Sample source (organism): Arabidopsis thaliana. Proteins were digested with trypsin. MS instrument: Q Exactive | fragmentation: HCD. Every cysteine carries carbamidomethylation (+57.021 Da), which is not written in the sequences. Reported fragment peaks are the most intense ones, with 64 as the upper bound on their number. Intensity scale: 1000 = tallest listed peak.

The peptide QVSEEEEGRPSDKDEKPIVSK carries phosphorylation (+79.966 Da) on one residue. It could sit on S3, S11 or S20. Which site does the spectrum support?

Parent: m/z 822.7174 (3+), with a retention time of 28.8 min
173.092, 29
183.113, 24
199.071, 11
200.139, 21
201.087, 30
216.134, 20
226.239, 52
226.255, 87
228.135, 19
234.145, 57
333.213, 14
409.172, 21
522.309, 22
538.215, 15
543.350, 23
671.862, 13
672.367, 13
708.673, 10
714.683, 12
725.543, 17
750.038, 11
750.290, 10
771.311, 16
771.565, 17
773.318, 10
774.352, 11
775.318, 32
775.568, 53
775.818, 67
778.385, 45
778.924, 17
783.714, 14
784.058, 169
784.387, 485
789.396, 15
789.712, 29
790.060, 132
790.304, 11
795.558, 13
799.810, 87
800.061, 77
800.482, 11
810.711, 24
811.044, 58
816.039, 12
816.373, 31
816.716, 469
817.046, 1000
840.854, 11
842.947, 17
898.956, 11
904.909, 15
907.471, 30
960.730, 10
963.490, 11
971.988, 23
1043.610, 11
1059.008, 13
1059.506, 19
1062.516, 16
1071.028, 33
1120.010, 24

y15++ at 842.947, y16++ at 907.471 and y17++ at 971.988: consistent with S3, not with S11. The site that agrees with y2+ at 234.145, y5+ at 543.350 and y16++ at 907.471 is S3 and not S20. The site of modification is S3; the peptide is QVS(ph)EEEEGRPSDKDEKPIVSK.

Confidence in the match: 0.99
Peak identities: [(200.14, "a2+"), (216.13, "y2-H2O+"), (228.14, "b2+"), (234.15, "y2+"), (333.21, "y3+"), (522.31, "y9++"), (543.35, "y5+"), (671.86, "y12++"), (672.37, "y12++ isotope"), (790.06, "precursor-H3PO4+++"), (800.48, "y7+"), (816.72, "precursor-H2O+++"), (817.05, "precursor-NH3+++"), (842.95, "y15++"), (898.96, "y16-NH3++"), (907.47, "y16++"), (971.99, "y17++"), (1043.61, "y9+"), (1071.03, "y19-H3PO4++"), (1120.01, "y19++")]